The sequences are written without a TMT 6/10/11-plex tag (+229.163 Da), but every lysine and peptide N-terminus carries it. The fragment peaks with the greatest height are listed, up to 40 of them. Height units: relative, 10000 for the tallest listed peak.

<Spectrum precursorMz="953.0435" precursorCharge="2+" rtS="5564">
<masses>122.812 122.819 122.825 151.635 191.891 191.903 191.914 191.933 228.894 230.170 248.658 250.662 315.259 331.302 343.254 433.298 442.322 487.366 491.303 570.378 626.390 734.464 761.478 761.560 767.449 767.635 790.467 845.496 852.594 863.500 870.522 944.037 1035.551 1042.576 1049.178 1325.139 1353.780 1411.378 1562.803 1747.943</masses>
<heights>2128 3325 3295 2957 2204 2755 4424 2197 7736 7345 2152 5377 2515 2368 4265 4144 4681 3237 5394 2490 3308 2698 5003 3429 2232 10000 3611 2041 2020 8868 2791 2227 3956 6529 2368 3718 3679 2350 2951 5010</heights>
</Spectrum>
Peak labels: y2 at 433.298; y5 at 734.464; y6 at 863.500; y8 at 1035.551; y14 at 1562.803; b1 at 343.254; b2 at 442.322; b3 at 570.378; b7 at 870.522; b9 at 1042.576; y6-H2O at 845.496; a1 at 315.259; precursor-H2O^2 at 944.037; tag ion at 230.170
Candidates, best first:
1. LVQGSGVGDESTIGK | 99%
Theoretical neutral mass: 1904.0621 Da; Precursor mass error: +5.5 ppm; Protein match: Pyruvate kinase (pyk, A0A7Y7UHL5); Measured neutral mass: 1904.072 Da

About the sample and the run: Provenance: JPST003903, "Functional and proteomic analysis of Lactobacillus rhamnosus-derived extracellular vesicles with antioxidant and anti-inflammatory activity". organism=Lacticaseibacillus rhamnosus. Sample conditions: strain: BS-Pro-8 (KCTC 15876BP); material: bacterial vesicles (extracellular vesicles and cell-derived vesicles, pooled); method: TMT 6-plex, nano-LC C18, Orbitrap Exploris 480; tmt channels: extracellular vesicles and cell-derived vesicles. Digestion enzyme: trypsin. Which fragmentation method? HCD.